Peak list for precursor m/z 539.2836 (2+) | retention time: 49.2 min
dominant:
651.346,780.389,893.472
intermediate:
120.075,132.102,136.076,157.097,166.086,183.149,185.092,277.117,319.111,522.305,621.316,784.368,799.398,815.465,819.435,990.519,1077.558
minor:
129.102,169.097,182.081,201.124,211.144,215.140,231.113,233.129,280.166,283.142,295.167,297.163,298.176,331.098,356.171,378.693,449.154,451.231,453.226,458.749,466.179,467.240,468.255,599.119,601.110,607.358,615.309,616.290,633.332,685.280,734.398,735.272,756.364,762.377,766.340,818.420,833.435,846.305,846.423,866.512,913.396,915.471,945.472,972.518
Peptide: SPLEESRIF (near certain, 99%)
Chemical formula: C48H76N12O16 | Monoisotopic mass: 1076.5502 Da | Intensity explained: 53% | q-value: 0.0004 | Protein match: DDB1- and CUL4-associated factor 6 (DCAF6, Q58WW2) | Residues: 789-797 | Organism: Homo sapiens | Measured neutral mass: 1076.553 Da | Residues the ladder does not order: S6-R7
Assigned peaks: 780.389 is y6 | 893.472 is y7 | 651.346 is y5 | 990.519 is y8 | 157.097 is a2 | 522.305 is y4 | 166.086 is y1 | 185.092 is b2 | 183.149 is internal PL-CO | 1077.558 is parent | 799.398 is b7 | 762.377 is y6-H2O | 211.144 is internal PL | 298.176 is b3 | 280.166 is b3-H2O | 633.332 is y5-H2O | 972.518 is y8-H2O

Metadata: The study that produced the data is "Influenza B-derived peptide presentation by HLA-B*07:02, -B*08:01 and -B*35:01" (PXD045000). Organism of origin: Homo sapiens. The sample: strain: C1R.B*35:01; material: B-lymphoblastoid cells; genotype: transfected with HLA-B*35:01; treatment: uninfected; extract: HLA class I peptides immunopurified with W6/32 antibody; fraction: pool 2. No digest: the peptides were measured without adding a protease. The mass spectrometer was Q Exactive.